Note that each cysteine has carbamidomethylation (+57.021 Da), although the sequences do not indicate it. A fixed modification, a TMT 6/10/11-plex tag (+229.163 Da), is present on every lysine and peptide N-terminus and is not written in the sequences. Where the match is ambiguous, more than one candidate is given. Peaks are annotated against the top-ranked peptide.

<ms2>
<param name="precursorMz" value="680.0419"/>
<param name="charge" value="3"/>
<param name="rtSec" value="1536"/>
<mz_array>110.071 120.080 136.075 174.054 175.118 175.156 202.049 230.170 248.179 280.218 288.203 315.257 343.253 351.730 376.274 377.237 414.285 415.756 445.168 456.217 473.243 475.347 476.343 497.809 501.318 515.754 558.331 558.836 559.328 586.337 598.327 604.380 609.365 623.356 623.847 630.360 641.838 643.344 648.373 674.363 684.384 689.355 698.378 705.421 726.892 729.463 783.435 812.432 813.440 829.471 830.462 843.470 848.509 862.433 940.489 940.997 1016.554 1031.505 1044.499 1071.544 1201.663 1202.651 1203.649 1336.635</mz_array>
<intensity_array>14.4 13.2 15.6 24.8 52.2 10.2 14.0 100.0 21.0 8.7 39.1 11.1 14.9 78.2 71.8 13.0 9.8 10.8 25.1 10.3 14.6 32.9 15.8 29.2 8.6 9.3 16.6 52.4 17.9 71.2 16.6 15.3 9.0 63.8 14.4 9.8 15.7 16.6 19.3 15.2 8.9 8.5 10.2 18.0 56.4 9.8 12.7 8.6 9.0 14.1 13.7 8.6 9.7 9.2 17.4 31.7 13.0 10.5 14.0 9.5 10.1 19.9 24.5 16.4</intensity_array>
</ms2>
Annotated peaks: imm. F 120.080, y1 175.118, whole tag 230.170, b2^2 351.730, b3^2 415.756, y4-NH3 456.217, y4 473.243, y5 586.337, b5^2 598.327, b6^2 641.838, y6 643.344, precursor-NH3^3 674.363, b7^2 698.378, b8^2 726.892, b9^2 783.435, y8 843.470, y9-NH3 1044.499, y11 1336.635
Candidate peptides:
  KDQFW[Dioxidation]SLGLPNSR | good
Mods: dioxidation on W5 | Molecular formula: C86[13C]8H146N22[15N]2O26 | Error: -0.5 ppm | Cleavages seen: 8 of 12 | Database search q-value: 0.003 | Observed mass: 2037.104 Da | Residues whose order the peaks leave open: K1-D2, F4-W5, P10-S12

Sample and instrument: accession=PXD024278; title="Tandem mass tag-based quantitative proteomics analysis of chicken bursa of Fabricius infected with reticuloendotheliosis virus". This one is from Gallus gallus. The sample: strain: specific-pathogen-free chicken; material: bursa of Fabricius; fraction: 8. The peptides result from digestion with trypsin. Data were collected with HCD fragmentation on Q Exactive Plus.